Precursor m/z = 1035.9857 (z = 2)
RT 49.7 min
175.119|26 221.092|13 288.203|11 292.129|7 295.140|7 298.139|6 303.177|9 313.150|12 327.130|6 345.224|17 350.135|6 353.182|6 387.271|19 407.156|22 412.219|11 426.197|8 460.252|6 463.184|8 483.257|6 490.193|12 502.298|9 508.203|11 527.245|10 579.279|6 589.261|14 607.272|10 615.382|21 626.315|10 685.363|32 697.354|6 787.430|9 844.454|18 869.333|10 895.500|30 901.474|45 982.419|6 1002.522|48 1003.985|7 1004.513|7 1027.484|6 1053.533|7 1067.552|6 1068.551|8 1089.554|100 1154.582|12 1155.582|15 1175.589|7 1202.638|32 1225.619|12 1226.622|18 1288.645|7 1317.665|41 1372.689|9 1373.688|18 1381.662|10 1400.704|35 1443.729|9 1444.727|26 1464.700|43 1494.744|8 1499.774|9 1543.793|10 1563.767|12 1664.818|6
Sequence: YGADTVM[+15.9949]DLSTGGGDLDVIR (high)
Elemental formula: C86H139N23O34S
Calculated monoisotopic mass: 2069.9576 Da
Mass error: -0.3 ppm
Intensity explained: 62%
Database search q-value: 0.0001
Protein match: Phosphomethylpyrimidine synthase (thiC, Q55894)
Position in protein: 103-122
Protein's organism: Synechocystis sp.
Precursor neutral mass: 2069.957 Da
Order not shown by the fragments: Y1-G2, G14-D15
Explained peaks:
| m/z | ion |
|---|---|
| 175.119 | y1 |
| 221.092 | b2 |
| 288.203 | y2 |
| 292.129 | b3 |
| 387.271 | y3 |
| 407.156 | b4 |
| 463.184 | internal DTVM[+15.9949] |
| 490.193 | b5-H2O |
| 502.298 | y4 |
| 508.203 | b5 |
| 579.279 | a6 |
| 589.261 | b6-H2O |
| 607.272 | b6 |
| 615.382 | y5 |
| 787.430 | y7 |
| 844.454 | y8 |
| 869.333 | b8 |
| 901.474 | y9 |
| 982.419 | b9 |
| 1002.522 | y10 |
| 1003.985 | p-CH4SO++ |
| 1089.554 | y11 |
| 1202.638 | y12 |
| 1317.665 | y13 |
| 1400.704 | y14-CH4SO |
| 1464.700 | y14 |
| 1499.774 | y15-CH4SO |
| 1563.767 | y15 |
| 1664.818 | y16 |

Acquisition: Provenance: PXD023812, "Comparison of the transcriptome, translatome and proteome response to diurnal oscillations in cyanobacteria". Sample species: Synechocystis sp. PCC 6803 substr. GT-I. The sample: strain: PCC 6803 substrain GT-I; material: cells; medium: BG-11; setting: turbidostat photobioreactor, artificial day-night light regime, 7% CO2. Digestion was done with trypsin. Recorded with HCD fragmentation (instrument: Q Exactive HF).